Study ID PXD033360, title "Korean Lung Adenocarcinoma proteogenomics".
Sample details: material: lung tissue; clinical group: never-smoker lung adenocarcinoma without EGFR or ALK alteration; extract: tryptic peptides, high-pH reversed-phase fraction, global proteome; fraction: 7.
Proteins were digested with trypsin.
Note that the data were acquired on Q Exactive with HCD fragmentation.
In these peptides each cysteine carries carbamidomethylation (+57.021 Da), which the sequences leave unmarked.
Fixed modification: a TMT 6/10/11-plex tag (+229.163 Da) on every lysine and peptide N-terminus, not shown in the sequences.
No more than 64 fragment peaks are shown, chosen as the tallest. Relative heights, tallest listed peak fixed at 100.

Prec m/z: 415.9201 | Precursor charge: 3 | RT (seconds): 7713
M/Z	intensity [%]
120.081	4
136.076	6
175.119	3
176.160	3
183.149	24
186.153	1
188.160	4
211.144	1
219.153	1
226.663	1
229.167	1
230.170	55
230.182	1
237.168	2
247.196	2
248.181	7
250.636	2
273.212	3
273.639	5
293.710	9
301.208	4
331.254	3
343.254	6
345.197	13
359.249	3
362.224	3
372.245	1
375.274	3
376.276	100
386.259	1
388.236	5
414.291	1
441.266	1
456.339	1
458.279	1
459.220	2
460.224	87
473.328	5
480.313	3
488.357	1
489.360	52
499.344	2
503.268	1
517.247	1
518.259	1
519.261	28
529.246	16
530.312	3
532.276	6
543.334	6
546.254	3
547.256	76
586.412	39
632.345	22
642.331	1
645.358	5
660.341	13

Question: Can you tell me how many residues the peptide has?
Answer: 7 residues long.

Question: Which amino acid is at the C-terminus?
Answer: The residue is lysine (K).

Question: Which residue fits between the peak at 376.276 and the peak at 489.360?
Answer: The spacing comes out at 113.084. That corresponds to leucine or isoleucine (L/I), residue mass 113.084.

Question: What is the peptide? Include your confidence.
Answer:
1. DDSLPIK [0.98]

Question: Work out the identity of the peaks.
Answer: 183.149: LP-CO internal, 211.144: LP internal, 230.170: whole tag, 293.710: y3(2+), 345.197: b1, 359.249: y1-NH3, 376.276: y1, 460.224: b2, 489.360: y2, 519.261: a3, 529.246: b3-H2O, 547.256: b3, 586.412: y3, 632.345: a4, 642.331: b4-H2O, 660.341: b4

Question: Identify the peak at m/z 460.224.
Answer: The annotation at m/z 460.224 is b2, which stands for the first 2 residues (DD), charge 1+.

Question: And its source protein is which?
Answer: CD2-associated protein (CD2AP, Q9Y5K6), residues 65 to 71.